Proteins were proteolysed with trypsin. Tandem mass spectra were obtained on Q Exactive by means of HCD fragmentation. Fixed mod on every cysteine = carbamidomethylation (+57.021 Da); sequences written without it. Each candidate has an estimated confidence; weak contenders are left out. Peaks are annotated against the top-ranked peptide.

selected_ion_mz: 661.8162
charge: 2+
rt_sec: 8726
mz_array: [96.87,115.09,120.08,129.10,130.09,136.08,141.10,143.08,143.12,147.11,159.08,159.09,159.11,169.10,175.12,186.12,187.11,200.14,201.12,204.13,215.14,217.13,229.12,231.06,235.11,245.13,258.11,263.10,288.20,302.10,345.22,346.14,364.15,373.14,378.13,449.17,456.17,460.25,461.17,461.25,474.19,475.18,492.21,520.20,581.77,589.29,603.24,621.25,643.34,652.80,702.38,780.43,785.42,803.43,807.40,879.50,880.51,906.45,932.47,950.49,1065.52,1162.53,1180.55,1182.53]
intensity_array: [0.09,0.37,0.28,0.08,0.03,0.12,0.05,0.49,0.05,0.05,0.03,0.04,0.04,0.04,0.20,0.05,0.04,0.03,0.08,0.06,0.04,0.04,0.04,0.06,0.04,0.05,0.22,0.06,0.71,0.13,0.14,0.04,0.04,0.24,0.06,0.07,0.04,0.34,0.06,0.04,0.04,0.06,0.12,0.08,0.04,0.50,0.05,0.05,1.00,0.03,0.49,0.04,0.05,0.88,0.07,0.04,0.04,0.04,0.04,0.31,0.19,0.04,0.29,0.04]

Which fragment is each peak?
175.12 -> y1, 288.20 -> y2, 460.25 -> y4, 589.29 -> y5, 702.38 -> y6, 803.43 -> y7, 950.49 -> y8, 1065.52 -> y9, 1180.55 -> y10, 143.08 -> b2, 258.11 -> b3, 373.14 -> b4, 520.20 -> b5, 621.25 -> b6, 785.42 -> y7-18, 581.77 -> y10-18(2+), 603.24 -> b6-18, 115.09 -> a2, 492.21 -> a5, 652.80 -> prec-18(2+), 201.12 -> int. DL-28, 215.14 -> int. TL, 229.12 -> int. DL, 231.06 -> int. DD, 235.11 -> int. DF-28, 263.10 -> int. DF, 302.10 -> int. ADD, 346.14 -> int. DFT-18, 364.15 -> int. DFT, 378.13 -> int. DDF, 449.17 -> int. ADDF, 120.08 -> imm(F)

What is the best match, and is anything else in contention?
AADDFTLEGDLR
Match probability: 0.99

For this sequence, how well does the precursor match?
Calculated m/z 661.8148 implies an error of +2.1 ppm.

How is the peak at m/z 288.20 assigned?
The peak at m/z 288.20 belongs to y2, i.e. the last 2 residues (LR), charge 1+.

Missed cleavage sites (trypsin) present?
None present.

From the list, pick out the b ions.
b2, b3, b4, b5 and b6.